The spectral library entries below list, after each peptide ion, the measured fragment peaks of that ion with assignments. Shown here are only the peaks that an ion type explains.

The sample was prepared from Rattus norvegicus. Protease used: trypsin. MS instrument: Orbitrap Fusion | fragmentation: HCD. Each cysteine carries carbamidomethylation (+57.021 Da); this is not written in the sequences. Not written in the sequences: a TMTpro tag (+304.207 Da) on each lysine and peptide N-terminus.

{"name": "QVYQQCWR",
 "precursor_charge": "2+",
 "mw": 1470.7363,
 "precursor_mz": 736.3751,
 "data": [[136.076, 25, "Imm-Y"], [158.092, 21, "y1-NH3+"], [159.092, 52, "Imm-W"], [175.119, 89, "y1+"], [257.124, 17, "internal-QQ"], [292.129, 21, "internal-YQ"], [305.214, 20, "tag ion"], [319.122, 22, "internal-CW-CO"], [344.172, 45, "y2-NH3+"], [347.117, 15, "internal-CW"], [361.198, 29, "y2+"], [405.278, 28, "a1+"], [433.273, 100, "b1+"], [504.202, 24, "y3-NH3+"], [504.347, 18, "a2+"], [521.229, 19, "y3+"], [532.341, 77, "b2+"], [649.287, 18, "y4+"], [695.404, 50, "b3+"], [727.862, 16, "prec-NH3++"], [777.346, 18, "y5+"], [823.463, 34, "b4+"], [940.409, 44, "y6+"], [951.521, 20, "b5+"], [1039.477, 49, "y7+"]]}
Confidence: 0.99